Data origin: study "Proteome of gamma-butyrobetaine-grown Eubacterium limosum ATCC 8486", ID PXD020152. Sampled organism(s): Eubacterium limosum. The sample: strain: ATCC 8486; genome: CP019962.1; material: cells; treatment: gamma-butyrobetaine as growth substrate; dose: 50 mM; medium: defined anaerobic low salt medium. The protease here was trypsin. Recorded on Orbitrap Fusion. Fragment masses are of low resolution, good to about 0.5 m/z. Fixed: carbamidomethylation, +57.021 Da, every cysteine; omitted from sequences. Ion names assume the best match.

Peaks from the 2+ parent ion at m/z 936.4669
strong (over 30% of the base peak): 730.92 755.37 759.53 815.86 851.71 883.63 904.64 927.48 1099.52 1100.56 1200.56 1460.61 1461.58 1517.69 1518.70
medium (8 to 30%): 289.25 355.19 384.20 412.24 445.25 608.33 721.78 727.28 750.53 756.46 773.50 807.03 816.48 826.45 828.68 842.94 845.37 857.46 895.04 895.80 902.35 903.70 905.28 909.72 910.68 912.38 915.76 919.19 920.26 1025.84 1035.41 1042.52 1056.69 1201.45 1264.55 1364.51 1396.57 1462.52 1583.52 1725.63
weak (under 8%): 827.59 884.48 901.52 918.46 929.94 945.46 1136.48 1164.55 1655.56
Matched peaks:
* 289.25 = y3 +AAK
* 445.25 = y5 +GV
* 608.33 = y6 +Y
* 755.37 = y7 +M(+15.99)
* 826.45 = y8 +A
* 1042.52 = y10 +DT
* 1099.52 = y11 +G
* 1200.56 = y12 +T
* 1460.61 = y14 +PY
* 730.92 = y14++
* 1517.69 = y15 +G
* 759.53 = y15++
* 815.86 = y16++ +L
* 851.71 = y17++ +A
* 355.19 = b4
* 412.24 = b5 +G
* 773.50 = b8 +PYT
* 945.46 = b10 +GD
* 1264.55 = b13 +TAM(+15.99)
* 750.53 = y15-H2O++
* 807.03 = y16-H2O++
* 384.20 = a5
* 756.46 = y7 isotope
* 827.59 = y8 isotope
* 1100.56 = y11 isotope
* 1201.45 = y12 isotope
* 1461.58 = y14 isotope
* 1518.70 = y15 isotope
Peptide matches:
1) IGALGPYTGDTAM(+15.99)YGVAAK (0.99)
PTMs: oxidation on M13
Precursor mass error: +3.1 ppm
Share of listed intensity explained: 61%
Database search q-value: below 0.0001